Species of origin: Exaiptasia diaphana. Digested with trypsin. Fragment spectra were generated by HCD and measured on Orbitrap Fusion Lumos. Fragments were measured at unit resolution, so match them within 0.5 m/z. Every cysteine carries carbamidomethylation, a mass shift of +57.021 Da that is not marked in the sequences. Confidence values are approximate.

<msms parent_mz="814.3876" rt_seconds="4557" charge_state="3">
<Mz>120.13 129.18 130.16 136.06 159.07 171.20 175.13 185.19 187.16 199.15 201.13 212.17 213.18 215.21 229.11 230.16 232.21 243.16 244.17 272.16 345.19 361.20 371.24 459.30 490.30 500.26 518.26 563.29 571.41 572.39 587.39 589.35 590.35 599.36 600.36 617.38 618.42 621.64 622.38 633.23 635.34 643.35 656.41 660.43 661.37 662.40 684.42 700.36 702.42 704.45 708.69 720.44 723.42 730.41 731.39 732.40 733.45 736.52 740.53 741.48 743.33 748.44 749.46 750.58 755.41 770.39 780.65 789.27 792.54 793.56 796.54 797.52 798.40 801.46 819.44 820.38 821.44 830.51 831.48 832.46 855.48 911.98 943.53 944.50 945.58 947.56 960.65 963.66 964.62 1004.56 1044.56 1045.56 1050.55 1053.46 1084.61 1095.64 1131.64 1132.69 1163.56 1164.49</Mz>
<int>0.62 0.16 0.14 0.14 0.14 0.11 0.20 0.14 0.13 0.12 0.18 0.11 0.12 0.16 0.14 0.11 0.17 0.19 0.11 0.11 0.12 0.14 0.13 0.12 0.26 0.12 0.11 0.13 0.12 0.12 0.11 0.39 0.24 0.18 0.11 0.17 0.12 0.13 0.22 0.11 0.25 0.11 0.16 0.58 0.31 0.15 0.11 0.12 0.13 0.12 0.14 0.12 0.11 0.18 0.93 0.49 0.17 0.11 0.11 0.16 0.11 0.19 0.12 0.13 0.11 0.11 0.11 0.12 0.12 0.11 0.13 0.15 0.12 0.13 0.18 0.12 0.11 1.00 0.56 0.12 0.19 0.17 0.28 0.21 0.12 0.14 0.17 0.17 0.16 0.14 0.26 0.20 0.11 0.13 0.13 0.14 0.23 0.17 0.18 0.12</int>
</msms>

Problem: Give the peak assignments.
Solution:
175.13 → y_1
232.21 → y_2
361.20 → y_3
490.30 → y_4
589.35 → y_5
660.43 → y_6
731.39 → y_7
830.51 → y_8
943.53 → y_9
1044.56 → y_10
1131.64 → y_11
960.65 → y_18^2
159.07 → b_2
635.34 → b_6
748.44 → b_7
819.44 → b_8
1163.56 → b_11
215.21 → y_2-NH3
643.35 → y_6-NH3
730.41 → b_7-H2O
801.46 → b_8-H2O
720.44 → a_7
120.13 → Imm-F
661.37 → y_6+i
732.40 → y_7+i
820.38 → b_8+i
831.48 → y_8+i
1045.56 → y_10+i
1132.69 → y_11+i
1164.49 → b_11+i

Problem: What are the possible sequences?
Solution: SASEM[+15.9949]ILADDNFSTIVAAVEEGR
Confidence: 99%

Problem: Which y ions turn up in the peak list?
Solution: y1, y2, y3, y4, y5, y6, y7, y8, y9, y10, y11 and y18.

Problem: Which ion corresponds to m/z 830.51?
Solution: Identity of m/z 830.51: y_8 - the last 8 residues (VAAVEEGR), charge 1+.

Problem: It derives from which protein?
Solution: Calcium-transporting ATPase (A0A913XKK2), residues 732 to 754.

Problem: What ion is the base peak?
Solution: Assignment for m/z 830.51: y_8, i.e. the last 8 residues (VAAVEEGR), charge 1+.